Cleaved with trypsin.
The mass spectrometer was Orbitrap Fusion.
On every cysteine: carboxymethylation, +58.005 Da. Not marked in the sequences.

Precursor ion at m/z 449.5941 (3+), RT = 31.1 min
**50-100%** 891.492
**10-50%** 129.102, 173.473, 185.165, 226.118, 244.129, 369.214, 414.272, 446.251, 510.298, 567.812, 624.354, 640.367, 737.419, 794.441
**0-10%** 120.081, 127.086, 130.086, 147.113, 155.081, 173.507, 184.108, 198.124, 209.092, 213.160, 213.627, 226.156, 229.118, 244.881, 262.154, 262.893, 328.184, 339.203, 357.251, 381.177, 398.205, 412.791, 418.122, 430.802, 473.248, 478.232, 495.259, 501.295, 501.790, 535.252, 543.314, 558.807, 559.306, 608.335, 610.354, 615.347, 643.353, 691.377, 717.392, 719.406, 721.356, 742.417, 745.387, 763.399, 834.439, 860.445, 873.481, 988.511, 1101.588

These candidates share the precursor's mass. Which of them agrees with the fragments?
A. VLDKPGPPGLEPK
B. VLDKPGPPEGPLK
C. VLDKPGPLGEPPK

Answer: B, VLDKPGPPEGPLK. b and y ions matched in the spectrum: 14 for A, 16 for B and 13 for C.

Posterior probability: 0.99
Identified fragments:
m/z 147.11: y1
m/z 357.25: y3
m/z 414.27: y4
m/z 543.31: y5
m/z 640.37: y6
m/z 737.42: y7
m/z 369.21: y7++
m/z 794.44: y8
m/z 891.49: y9
m/z 446.25: y9++
m/z 510.30: y10++
m/z 567.81: y11++
m/z 624.35: y12++
m/z 213.16: b2
m/z 328.18: b3
m/z 610.35: b6
m/z 129.10: y1-H2O
m/z 130.09: y1-NH3
m/z 719.41: y7-H2O
m/z 873.48: y9-H2O
m/z 501.30: y10-H2O++
m/z 501.79: y10-NH3++
m/z 558.81: y11-H2O++
m/z 615.35: y12-H2O++
m/z 185.17: a2
m/z 127.09: int(PG-CO)
m/z 155.08: int(PG)
m/z 226.16: int(KP)
m/z 229.12: int(LD)
m/z 244.13: int(DK)
m/z 381.18: int(GPPE)
m/z 398.21: int(DKPG)
m/z 478.23: int(PGPPE)
m/z 535.25: int(PGPPEG)
m/z 559.31: y11-H2O++ 13C